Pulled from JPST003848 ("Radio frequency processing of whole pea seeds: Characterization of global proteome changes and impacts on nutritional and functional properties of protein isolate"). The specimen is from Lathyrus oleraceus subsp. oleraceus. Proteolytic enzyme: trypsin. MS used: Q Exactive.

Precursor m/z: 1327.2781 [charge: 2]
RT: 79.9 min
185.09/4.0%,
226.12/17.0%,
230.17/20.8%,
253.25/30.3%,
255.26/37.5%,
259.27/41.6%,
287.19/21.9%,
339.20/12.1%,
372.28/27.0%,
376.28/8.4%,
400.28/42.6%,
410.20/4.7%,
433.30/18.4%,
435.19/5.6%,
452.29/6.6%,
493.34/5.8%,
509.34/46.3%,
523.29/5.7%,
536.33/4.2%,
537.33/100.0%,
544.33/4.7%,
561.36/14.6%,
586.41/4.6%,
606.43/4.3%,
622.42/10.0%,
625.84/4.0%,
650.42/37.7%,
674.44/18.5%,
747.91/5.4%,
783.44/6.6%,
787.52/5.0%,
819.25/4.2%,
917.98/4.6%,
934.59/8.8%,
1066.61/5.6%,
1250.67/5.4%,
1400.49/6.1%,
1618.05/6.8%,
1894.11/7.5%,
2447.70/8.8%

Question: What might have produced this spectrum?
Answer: (+229.16)-GLHLPSYSPSPQLIFIIQGK(+229.16) [almost certain, 99%]

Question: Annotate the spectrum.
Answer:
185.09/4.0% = int(PS),
226.12/17.0% = int(PQ),
230.17/20.8% = whole tag,
253.25/30.3% = ?,
255.26/37.5% = ?,
259.27/41.6% = ?,
287.19/21.9% = b1,
339.20/12.1% = int(PQL),
372.28/27.0% = a2,
376.28/8.4% = y1,
400.28/42.6% = b2,
410.20/4.7% = int(PSPQ),
433.30/18.4% = y2,
435.19/5.6% = int(PSYS),
452.29/6.6% = int(PQLI),
493.34/5.8% = ?,
509.34/46.3% = a3,
523.29/5.7% = int(PSPQL),
536.33/4.2% = ?,
537.33/100.0% = b3,
544.33/4.7% = y3-NH3,
561.36/14.6% = y3,
586.41/4.6% = ?,
606.43/4.3% = ?,
622.42/10.0% = a4,
625.84/4.0% = b10-H2O++,
650.42/37.7% = b4,
674.44/18.5% = y4,
747.91/5.4% = ?,
783.44/6.6% = ?,
787.52/5.0% = y5,
819.25/4.2% = ?,
917.98/4.6% = ?,
934.59/8.8% = y6,
1066.61/5.6% = ?,
1250.67/5.4% = b10-H2O,
1400.49/6.1% = ?,
1618.05/6.8% = ?,
1894.11/7.5% = ?,
2447.70/8.8% = ?